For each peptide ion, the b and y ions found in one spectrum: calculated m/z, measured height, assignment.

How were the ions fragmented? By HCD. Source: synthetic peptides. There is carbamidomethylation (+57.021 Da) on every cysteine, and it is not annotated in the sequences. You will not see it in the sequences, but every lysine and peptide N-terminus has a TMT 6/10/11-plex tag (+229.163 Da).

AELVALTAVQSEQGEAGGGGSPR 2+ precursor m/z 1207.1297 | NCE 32
    175.119	4.0 <y1>
    272.172	13.0 <y2>
    301.207	20.0 <b1>
    359.204	4.0 <y3>
    416.225	4.0 <y4>
    430.250	61.0 <b2>
    473.247	5.0 <y5>
    530.268	6.0 <y6>
    543.334	76.0 <b3>
    587.290	13.0 <y7>
    642.402	100.0 <b4>
    658.327	26.0 <y8>
    713.440	91.0 <b5>
    787.369	3.0 <y9>
    826.524	61.0 <b6>
    844.391	15.0 <y10>
    927.571	32.0 <b7>
    972.449	15.0 <y11>
    998.608	16.0 <b8>
    1097.677	24.0 <b9>
    1101.492	8.0 <y12>
    1188.524	22.0 <y13>
    1225.735	10.0 <b10>
    1312.767	2.0 <b11>
    1316.583	23.0 <y14>
    1415.651	18.0 <y15>
    1441.810	3.0 <b12>
    1486.688	19.0 <y16>
    1587.736	21.0 <y17>
    1700.820	10.0 <y18>
    1755.933	3.0 <b15>
    1771.857	13.0 <y19>
    1826.970	1.0 <b16>
    1870.925	4.0 <y20>
    1984.009	2.0 <y21>

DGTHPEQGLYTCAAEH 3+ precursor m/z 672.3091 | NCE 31
    156.077	92.0 <y1>
    285.119	16.0 <y2>
    320.666	17.0 <b4++>
    345.197	7.0 <b1>
    356.156	13.0 <y3>
    369.193	3.0 <b5++>
    402.219	2.0 <b2>
    427.194	8.0 <y4>
    433.714	48.0 <b6++>
    497.743	32.0 <b7++>
    503.266	23.0 <b3>
    526.254	41.0 <b8++>
    575.253	3.0 <y10++>
    582.796	38.0 <b9++>
    587.224	8.0 <y5>
    640.325	100.0 <b4>
    664.328	25.0 <b10++>
    688.301	49.0 <y12++>
    714.852	11.0 <b11++>
    794.867	9.0 <b12++>
    830.385	15.0 <b13++>
    835.865	2.0 <y15++>
    851.335	18.0 <y7>
    865.904	14.0 <b14++>
    866.421	19.0 <b6>
    930.425	15.0 <b15++>
    964.419	6.0 <y8>
    994.479	3.0 <b7>
    1021.441	15.0 <y9>
    1051.501	1.0 <b8>
    1149.499	5.0 <y10>
    1164.585	2.0 <b9>
    1278.542	3.0 <y11>
    1375.595	3.0 <y12>

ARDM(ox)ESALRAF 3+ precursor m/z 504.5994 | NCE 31
    166.086	33.3 <y1>
    229.158	7.1 <b2++>
    237.123	16.7 <y2>
    286.671	52.4 <b3++>
    301.207	2.4 <b1>
    360.189	4.8 <b4++>
    393.224	14.3 <y3>
    424.710	11.9 <b5++>
    468.226	4.8 <b6++>
    503.745	45.2 <b7++>
    506.309	38.1 <y4>
    560.287	35.7 <b8++>
    577.346	64.3 <y5>
    638.337	23.8 <b9++>
    664.378	100.0 <y6>
    793.420	35.7 <y7>
    940.456	7.1 <y8>

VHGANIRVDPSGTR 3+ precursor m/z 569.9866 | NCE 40
    175.119	31.0 <y1>
    233.652	7.0 <b2++>
    259.140	3.0 <y5++>
    262.163	9.0 <b3++>
    276.167	1.0 <y2>
    297.682	6.0 <b4++>
    329.239	14.0 <b1>
    333.188	2.0 <y3>
    354.703	15.0 <b5++>
    411.245	3.0 <b6++>
    420.220	2.0 <y4>
    466.298	6.0 <b2>
    489.296	6.0 <b7++>
    517.273	100.0 <y5>
    523.319	4.0 <b3>
    538.830	1.0 <b8++>
    593.320	1.0 <y11++>
    594.356	5.0 <b4>
    596.343	43.0 <b9++>
    621.831	2.0 <y12++>
    632.300	4.0 <y6>
    688.386	1.0 <b11++>
    690.361	4.0 <y13++>
    708.399	9.0 <b5>
    716.897	3.0 <b12++>
    731.368	5.0 <y7>
    767.420	3.0 <b13++>
    821.483	2.0 <b6>

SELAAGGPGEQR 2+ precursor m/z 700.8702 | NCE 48
    175.119	67.0 <y1>
    303.178	62.0 <y2>
    317.202	41.0 <b1>
    432.220	3.0 <y3>
    446.245	100.0 <b2>
    489.242	2.0 <y4>
    559.329	54.0 <b3>
    586.294	9.0 <y5>
    630.366	56.0 <b4>
    643.316	7.0 <y6>
    700.337	8.0 <y7>
    701.403	19.0 <b5>
    758.425	19.0 <b6>
    771.374	8.0 <y8>
    815.446	24.0 <b7>
    842.411	9.0 <y9>
    955.496	8.0 <y10>
    969.520	2.0 <b9>
    1084.538	2.0 <y11>

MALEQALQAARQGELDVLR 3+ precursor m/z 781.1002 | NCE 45
    175.119	100.0 <y1>
    288.203	11.0 <y2>
    361.211	41.0 <b1>
    387.271	75.0 <y3>
    432.248	52.0 <b2>
    502.298	6.0 <y4>
    545.332	45.0 <b3>
    578.825	1.0 <y10++>
    614.344	1.0 <y11++>
    615.382	10.0 <y5>
    674.374	48.0 <b4>
    706.898	2.0 <b11++>
    744.425	2.0 <y6>
    799.438	1.0 <b13++>
    801.446	11.0 <y7>
    802.433	39.0 <b5>
    834.463	2.0 <y15++>
    863.959	4.0 <b14++>
    873.470	27.0 <b6>
    920.501	1.0 <b15++>
    929.505	6.0 <y8>
    978.015	8.0 <b16++>
    986.554	6.0 <b7>
    991.045	1.0 <y18++>
    1084.091	1.0 <b18++>
    1114.613	3.0 <b8>
    1185.650	2.0 <b9>
    1256.687	1.0 <b10>
    1726.911	2.0 <b14>

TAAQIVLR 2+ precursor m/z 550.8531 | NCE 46
    175.119	60.0 <y1>
    288.203	7.0 <y2>
    331.218	13.0 <b1>
    387.271	5.0 <y3>
    402.255	24.0 <b2>
    473.292	49.0 <b3>
    500.355	4.0 <y4>
    601.351	100.0 <b4>
    628.414	4.0 <y5>
    699.451	6.0 <y6>
    714.435	26.0 <b5>
    770.488	9.0 <y7>
    813.503	5.0 <b6>

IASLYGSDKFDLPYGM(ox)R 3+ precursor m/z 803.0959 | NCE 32
    175.119	11.5 <y1>
    343.254	23.1 <b1>
    414.291	7.7 <b2>
    501.323	7.7 <b3>
    614.407	7.7 <b4>
    639.292	3.8 <y5>
    686.368	15.4 <y9++>
    697.408	7.7 <b9++>
    752.376	23.1 <y6>
    770.942	7.7 <b10++>
    777.471	7.7 <b5>
    828.456	100.0 <b11++>
    884.998	26.9 <b12++>
    1015.056	7.7 <b14++>
    1033.017	7.7 <y16++>
    1036.551	19.2 <b8>
    1043.567	7.7 <b15++>

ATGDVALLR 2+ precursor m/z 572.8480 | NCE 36
    175.119	55.0 <y1>
    288.203	5.0 <y2>
    301.207	13.0 <b1>
    401.287	3.0 <y3>
    402.255	6.0 <b2>
    459.276	3.0 <b3>
    472.324	6.0 <y4>
    571.393	84.0 <y5>
    574.303	88.0 <b4>
    673.372	49.0 <b5>
    686.420	3.0 <y6>
    743.441	12.0 <y7>
    744.409	100.0 <b6>
    844.489	22.0 <y8>
    857.493	41.0 <b7>
    970.577	13.0 <b8>

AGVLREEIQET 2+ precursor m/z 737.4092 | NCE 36
    120.066	15.9 <y1>
    249.108	2.4 <y2>
    301.207	23.2 <b1>
    358.229	15.9 <b2>
    363.745	18.3 <b5++>
    377.167	4.9 <y3>
    428.266	14.6 <b6++>
    457.297	47.6 <b3>
    492.787	86.6 <b7++>
    549.329	25.6 <b8++>
    570.381	41.5 <b4>
    613.359	96.3 <b9++>
    677.880	100.0 <b10++>
    726.482	3.7 <b5>
    855.525	3.7 <b6>
    904.437	8.5 <y7>
    984.568	28.1 <b7>
    1017.521	12.2 <y8>
    1097.652	18.3 <b8>
    1116.589	6.1 <y9>
    1173.611	40.2 <y10>
    1225.710	8.5 <b9>

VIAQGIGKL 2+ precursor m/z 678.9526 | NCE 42
    329.239	100.0 <b1>
    330.236	15.0 <y4++>
    442.323	47.0 <b2>
    489.360	9.0 <y2>
    513.360	28.0 <b3>
    546.381	34.0 <y3>
    641.418	18.0 <b4>
    659.465	8.0 <y4>
    698.440	23.0 <b5>
    716.487	23.0 <y5>
    811.524	8.0 <b6>
    844.545	9.0 <y6>
    868.545	4.0 <b7>
    915.582	19.0 <y7>
    1028.667	10.0 <y8>

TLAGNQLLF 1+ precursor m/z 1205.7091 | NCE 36
    331.218	52.0 <b1>
    444.302	63.0 <b2>
    515.339	53.0 <b3>
    572.361	35.0 <b4>
    686.403	69.0 <b5>
    814.462	100.0 <b6>
    927.546	37.0 <b7>
    1040.630	7.0 <b8>

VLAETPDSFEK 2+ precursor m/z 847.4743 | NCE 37
    329.239	100.0 <b1>
    376.276	50.0 <y1>
    442.323	64.0 <b2>
    476.253	1.0 <y6++>
    505.318	21.0 <y2>
    513.360	46.0 <b3>
    642.402	64.0 <b4>
    652.387	13.0 <y3>
    739.419	53.0 <y4>
    743.450	33.0 <b5>
    854.446	6.0 <y5>
    951.498	52.0 <y6>
    955.530	16.0 <b7>
    1042.562	3.0 <b8>
    1052.546	15.0 <y7>
    1181.589	8.0 <y8>
    1189.630	2.0 <b9>
    1252.626	12.0 <y9>
    1318.673	3.0 <b10>
    1365.710	11.0 <y10>

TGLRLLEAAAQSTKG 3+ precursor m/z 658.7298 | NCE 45
    311.192	4.9 <y4++>
    329.216	50.6 <b4++>
    331.218	23.5 <b1>
    385.758	9.9 <b5++>
    388.239	37.0 <b2>
    433.297	58.0 <y2>
    442.300	16.1 <b6++>
    501.323	51.9 <b3>
    506.821	82.7 <b7++>
    534.345	55.6 <y3>
    542.340	49.4 <b8++>
    577.858	55.6 <b9++>
    613.377	28.4 <b10++>
    621.377	100.0 <y4>
    657.424	11.1 <b4>
    677.406	27.1 <b11++>
    720.922	7.4 <b12++>
    749.435	34.6 <y5>
    820.473	28.4 <y6>
    822.486	4.9 <y14++>
    883.593	6.2 <b6>
    891.510	19.8 <y7>
    962.547	13.6 <y8>
    1012.635	23.5 <b7>
    1083.672	13.6 <b8>
    1091.589	7.4 <y9>
    1154.709	13.6 <b9>
    1225.747	13.6 <b10>
    1353.805	6.2 <b11>